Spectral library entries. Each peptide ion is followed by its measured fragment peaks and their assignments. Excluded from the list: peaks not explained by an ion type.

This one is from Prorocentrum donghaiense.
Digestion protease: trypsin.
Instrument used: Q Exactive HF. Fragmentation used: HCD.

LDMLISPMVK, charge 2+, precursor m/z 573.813
  104.0531|100 imm(M)
  129.1022|37 y1-H2O
  130.0860|16 y1-NH3
  147.1122|26 y1
  201.1231|34 a2
  229.1200|47 b2
  246.1810|19 y2
  316.1323|11 SPM internal
  328.1683|16 PMV internal
  360.1574|27 b3
  415.2001|10 SPMV internal
  474.2737|55 y4
  561.3095|34 y5
  674.3903|48 y6
  787.4722|23 y7
  918.5087|13 y8
  1033.5465|11 y9
Match confidence: 90%

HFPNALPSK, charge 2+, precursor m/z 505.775
  110.0715|100 imm(H)
  120.0811|14 imm(F)
  129.1020|28 y1-H2O
  130.0859|15 y1-NH3
  147.1125|20 y1
  216.1346|5 y2-H2O
  234.1443|15 y2
  257.1395|73 a2
  283.1392|42 PNA internal
  285.1339|79 b2
  313.1880|15 y3-H2O
  331.1967|60 y3
  396.2220|18 PNAL internal
  567.2672|5 b5
  680.3510|6 b6
  726.4131|25 y7
Match confidence: 99%

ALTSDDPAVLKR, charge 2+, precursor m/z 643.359
  143.1175|2 AV-CO internal
  157.1332|86 a2
  161.0918|11 TS-CO internal
  169.0971|3 PA internal
  171.0759|7 TS-H2O internal
  171.1113|3 AV internal
  175.1187|34 y1
  185.1281|52 b2
  187.1433|4 LT-CO internal
  189.0869|13 TS internal
  197.1273|3 LT-H2O internal
  203.0648|2 SD internal
  213.0861|2 DP internal
  213.1587|2 VL internal
  215.1383|8 LT internal
  268.1645|9 b3-H2O
  286.1031|7 TSD-H2O internal
  286.1756|15 b3
  303.2122|5 y2
  304.1125|5 TSD internal
  318.0904|4 SDD internal
  342.2309|2 y6++
  355.1958|5 b4-H2O
  416.2978|14 y3
  419.1392|12 TSDD internal
  515.3645|4 y4
  551.2944|4 y10++
  585.2509|6 b6-H2O
  586.3998|5 y5
  666.4283|4 y6-NH3
  683.4547|100 y6
  798.4830|19 y7
  913.5061|15 y8
  1000.5413|23 y9
  1083.5717|3 y10-H2O
  1101.5886|27 y10
Match confidence: 99%

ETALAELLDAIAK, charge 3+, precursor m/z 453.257
  102.0551|33 a1
  129.1021|27 y1-H2O
  130.0860|14 y1-NH3
  147.1124|34 y1
  157.1331|28 AL-CO internal
  159.0759|5 DA-CO internal
  173.0917|16 TA internal
  185.1280|32 AL internal
  187.0708|13 DA internal
  199.1801|15 LL-CO internal
  200.1389|13 y2-H2O
  201.0867|28 AE internal
  201.1216|9 y2-NH3
  213.0863|13 b2-H2O
  215.1385|5 EL-CO internal
  218.1493|89 y2
  227.1747|5 LL internal
  229.1177|23 LD internal
  231.0970|5 b2
  243.1333|5 EL internal
  256.1648|8 ALA internal
  268.1653|6 TAL-H2O internal
  284.1236|25 b3-H2O
  286.1749|10 TAL internal
  300.1545|71 LDA internal
  302.1333|25 b3
  314.1697|20 LAE internal
  331.2329|23 y3
  342.2017|6 LLD internal
  357.2124|7 TALA internal
  371.1912|20 DAIA internal
  387.2207|6 a4
  397.2069|48 b4-H2O
  402.2697|41 y4
  413.2383|15 LLDA internal
  415.2170|14 b4
  458.2575|4 a5
  468.2439|35 b5-H2O
  486.2551|15 b5
  517.2967|100 y5
  597.2847|17 b6-H2O
  615.2968|13 b6
  630.3804|66 y6
  743.4644|18 y7
Match confidence: 99%

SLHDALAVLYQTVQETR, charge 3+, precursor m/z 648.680
  101.0712|10 imm(Q)
  110.0714|10 imm(H)
  136.0755|100 imm(Y)
  158.0921|3 y1-NH3
  171.1127|2 AV internal
  173.1286|8 a2
  175.1186|15 y1
  185.1643|7 VL-CO internal
  201.1228|4 b2
  212.1021|5 QT-H2O internal
  213.1590|4 VL internal
  228.1341|3 VQ internal
  230.1144|4 QT internal
  253.0918|4 HD internal
  276.1663|21 y2
  292.1290|12 YQ internal
  324.1302|3 HDA internal
  338.1801|6 b3
  405.2089|9 y3
  437.2128|3 LHDA internal
  453.2072|7 b4
  496.2493|2 a5
  515.2559|3 y4-H2O
  516.2384|5 y4-NH3
  524.2446|14 b5
  533.2673|27 y4
  609.3358|3 a6
  619.3141|3 b6-H2O
  632.3345|21 y5
  637.3301|17 b6
  680.3713|2 a7
  690.3585|5 b7-H2O
  708.3660|44 b7
  733.3829|44 y6
  779.4374|4 a8
  789.4235|4 b8-H2O
  807.4348|42 b8
  843.4321|9 y7-H2O
  844.4170|13 y7-NH3
  861.4415|28 y7
  920.5182|16 b9
  1006.4889|4 y8-H2O
  1024.5015|20 y8
  1137.5802|3 y9
Match confidence: 99%